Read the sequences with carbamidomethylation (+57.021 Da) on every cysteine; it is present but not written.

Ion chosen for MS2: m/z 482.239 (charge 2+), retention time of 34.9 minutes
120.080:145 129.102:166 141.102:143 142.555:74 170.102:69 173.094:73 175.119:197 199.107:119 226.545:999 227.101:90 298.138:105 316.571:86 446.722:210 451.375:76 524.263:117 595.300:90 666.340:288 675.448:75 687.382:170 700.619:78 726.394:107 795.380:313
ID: APEAAMFAR, probability 99%
PTMs: none | Theoretical neutral mass: 962.4644 Da | Matched intensity: 48% | Backbone bonds with an ion: 6 of 8 | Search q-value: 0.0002
Peaks accounted for: imm. F (120.08), a2 (141.10), y1 (175.12), PE-CO internal (199.11), PE internal (227.10), b3 (298.14), y8++ (446.72), y4 (524.26), y5 (595.30), y6 (666.34), y7 (795.38)

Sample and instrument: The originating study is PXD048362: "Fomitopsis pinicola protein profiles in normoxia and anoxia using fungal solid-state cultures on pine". Sample species: Fomitopsis pinicola. Protein cleavage by trypsin. Tandem mass spectra were obtained on Orbitrap Exploris 480.